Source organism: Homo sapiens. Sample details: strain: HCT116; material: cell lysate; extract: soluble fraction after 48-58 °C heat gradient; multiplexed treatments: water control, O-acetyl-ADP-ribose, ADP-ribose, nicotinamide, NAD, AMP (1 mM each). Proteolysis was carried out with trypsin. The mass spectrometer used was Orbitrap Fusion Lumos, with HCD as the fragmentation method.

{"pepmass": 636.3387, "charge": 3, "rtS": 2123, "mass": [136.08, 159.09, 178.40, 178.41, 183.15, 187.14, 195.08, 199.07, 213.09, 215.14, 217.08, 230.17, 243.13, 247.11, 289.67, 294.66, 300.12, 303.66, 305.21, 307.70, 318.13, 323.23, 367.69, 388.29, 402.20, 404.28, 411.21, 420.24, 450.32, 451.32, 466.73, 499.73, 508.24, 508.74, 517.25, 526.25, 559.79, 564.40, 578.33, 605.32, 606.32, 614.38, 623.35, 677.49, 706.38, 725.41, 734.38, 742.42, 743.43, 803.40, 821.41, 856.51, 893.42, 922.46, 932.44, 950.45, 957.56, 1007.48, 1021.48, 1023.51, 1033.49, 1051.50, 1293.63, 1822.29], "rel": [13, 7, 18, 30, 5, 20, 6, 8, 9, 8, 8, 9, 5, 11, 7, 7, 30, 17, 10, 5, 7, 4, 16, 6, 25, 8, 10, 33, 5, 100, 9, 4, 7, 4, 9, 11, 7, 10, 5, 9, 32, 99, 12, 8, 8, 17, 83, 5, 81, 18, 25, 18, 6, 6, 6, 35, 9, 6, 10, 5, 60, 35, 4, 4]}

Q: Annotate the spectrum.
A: 451.32 y1 +K(+304.21), 614.38 y2 +Y, 307.70 y2++, 743.43 y3 +E, 856.51 y4 +I, 957.56 y5 +T, 420.24 b1 +(+304.21)-D, 606.32 b2 +W, 734.38 b3 +Q, 821.41 b4 +S, 950.45 b5 +E, 1051.50 b6 +T, 1293.63 b8 +IE, 725.41 y3-H2O, 803.40 b4-H2O, 932.44 b5-H2O, 1033.49 b6-H2O, 578.33 a2, 706.38 a3, 922.46 a5, 1023.51 a6, 187.14 internal TI-CO, 199.07 internal SE-H2O, 215.14 internal TI, 217.08 internal SE, 243.13 internal IE, 300.12 internal SET-H2O, 318.13 internal SET, 136.08 immonium Y, 159.09 immonium W, 305.21 cleaved tag

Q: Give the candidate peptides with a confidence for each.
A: (+304.21)-DWQSETIEYK(+304.21) - 0.99

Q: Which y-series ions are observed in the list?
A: y1, y2, y3, y4 and y5.

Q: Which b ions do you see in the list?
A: b1, b2, b3, b4, b5, b6 and b8.

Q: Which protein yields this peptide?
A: Cordon-bleu protein-like 1 (COBLL1, Q53SF7), residues 747 to 756.